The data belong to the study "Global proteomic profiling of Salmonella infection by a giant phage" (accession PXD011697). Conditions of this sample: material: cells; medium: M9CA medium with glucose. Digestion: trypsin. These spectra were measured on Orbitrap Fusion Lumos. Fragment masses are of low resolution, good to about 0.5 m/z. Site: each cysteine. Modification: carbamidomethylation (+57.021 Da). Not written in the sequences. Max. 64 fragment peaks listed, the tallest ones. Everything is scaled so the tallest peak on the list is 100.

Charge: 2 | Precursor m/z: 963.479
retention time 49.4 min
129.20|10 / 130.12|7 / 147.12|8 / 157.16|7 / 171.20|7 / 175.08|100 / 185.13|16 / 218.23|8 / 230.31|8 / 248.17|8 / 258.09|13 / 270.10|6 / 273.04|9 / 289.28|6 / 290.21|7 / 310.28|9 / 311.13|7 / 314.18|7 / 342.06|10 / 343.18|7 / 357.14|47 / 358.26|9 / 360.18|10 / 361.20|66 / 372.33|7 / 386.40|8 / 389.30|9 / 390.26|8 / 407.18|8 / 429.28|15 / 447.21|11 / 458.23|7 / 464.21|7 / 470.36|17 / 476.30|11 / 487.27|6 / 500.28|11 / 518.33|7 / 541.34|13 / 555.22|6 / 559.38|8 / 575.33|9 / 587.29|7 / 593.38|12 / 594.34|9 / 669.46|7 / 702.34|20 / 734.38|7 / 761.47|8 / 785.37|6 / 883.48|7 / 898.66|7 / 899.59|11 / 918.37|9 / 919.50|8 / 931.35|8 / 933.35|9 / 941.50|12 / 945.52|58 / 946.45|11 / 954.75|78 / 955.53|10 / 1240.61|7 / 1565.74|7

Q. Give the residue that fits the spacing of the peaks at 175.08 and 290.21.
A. The residue matching the gap of 115.13 is aspartate (D), residue mass 115.03.

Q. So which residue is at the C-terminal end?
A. Arginine, i.e. R.

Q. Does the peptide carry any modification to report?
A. No modifications to list.

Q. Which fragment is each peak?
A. 175.08 [y1], 954.75 [parent-H2O(2+)], 361.20 [y3], 357.14 [b3], 702.34 [y6], 470.36 [b4], 541.34 [b5], 258.09 [b2], 476.30 [y4], 358.26 [b3 iso1], 883.48 [y16(2+)], 1565.74 [b14], 669.46 [b6], 587.29 [y5-H2O], 290.21 [y2], 157.16 [y1-H2O], 1240.61 [y11-NH3], 458.23 [y4-H2O], 785.37 [y14(2+)]

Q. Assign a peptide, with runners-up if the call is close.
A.
1. CPVLAQANTLRPEDADR (almost certain, 99%)

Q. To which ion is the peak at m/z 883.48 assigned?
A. The signal at m/z 883.48 corresponds to y16(2+), namely the last 16 residues (PVLAQANTLRPEDADR), charge 2+.

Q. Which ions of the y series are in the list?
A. y1, y2, y3, y4, y6, y14 and y16.

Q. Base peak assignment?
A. That's y1 at m/z 175.08, in other words the last residue (R), charge 1+.

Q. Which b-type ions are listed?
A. b2, b3, b4, b5, b6 and b14.